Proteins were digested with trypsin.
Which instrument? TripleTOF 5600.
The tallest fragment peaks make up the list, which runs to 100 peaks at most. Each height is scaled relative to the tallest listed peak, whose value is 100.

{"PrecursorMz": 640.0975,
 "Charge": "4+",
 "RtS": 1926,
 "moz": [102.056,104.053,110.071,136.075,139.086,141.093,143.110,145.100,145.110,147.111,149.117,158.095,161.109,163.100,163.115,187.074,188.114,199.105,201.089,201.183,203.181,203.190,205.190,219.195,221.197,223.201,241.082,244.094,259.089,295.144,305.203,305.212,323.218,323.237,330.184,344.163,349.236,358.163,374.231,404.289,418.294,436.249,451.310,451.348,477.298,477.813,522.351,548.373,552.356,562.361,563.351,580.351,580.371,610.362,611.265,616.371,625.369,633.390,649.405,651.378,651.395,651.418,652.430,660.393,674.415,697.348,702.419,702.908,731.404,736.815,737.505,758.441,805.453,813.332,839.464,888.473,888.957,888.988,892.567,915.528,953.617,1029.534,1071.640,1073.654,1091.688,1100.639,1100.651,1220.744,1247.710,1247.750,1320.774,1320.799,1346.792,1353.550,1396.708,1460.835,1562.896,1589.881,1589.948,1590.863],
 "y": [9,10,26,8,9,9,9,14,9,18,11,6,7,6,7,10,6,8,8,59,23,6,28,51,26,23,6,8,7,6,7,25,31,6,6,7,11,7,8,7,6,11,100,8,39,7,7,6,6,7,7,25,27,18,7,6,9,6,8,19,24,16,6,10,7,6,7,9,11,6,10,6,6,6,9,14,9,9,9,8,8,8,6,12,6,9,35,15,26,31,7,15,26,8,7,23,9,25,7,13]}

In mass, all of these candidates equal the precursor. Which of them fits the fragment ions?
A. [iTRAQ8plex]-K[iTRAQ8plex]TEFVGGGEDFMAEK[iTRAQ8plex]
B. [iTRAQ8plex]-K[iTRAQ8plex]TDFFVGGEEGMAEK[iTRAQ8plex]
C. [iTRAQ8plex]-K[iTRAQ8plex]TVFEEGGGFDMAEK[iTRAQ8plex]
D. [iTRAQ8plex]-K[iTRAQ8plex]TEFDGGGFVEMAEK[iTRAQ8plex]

[iTRAQ8plex]-K[iTRAQ8plex]TDFFVGGEEGMAEK[iTRAQ8plex], labeled B.

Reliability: 0.99
Peak identities: Imm-E 102.056 | Imm-M 104.053 | internal-GGE 244.094 | tag ion 305.212 | y1 451.310 | b3++ 477.298 | y2-H2O 562.361 | y2 580.351 | y3-H2O 633.390 | y3 651.395 | b7++ 702.419 | b1 737.505 | y5 839.464 | b11++ 888.473 | b4 1100.651 | b5 1247.710 | b6 1346.792 | b8 1460.835 | b9 1589.881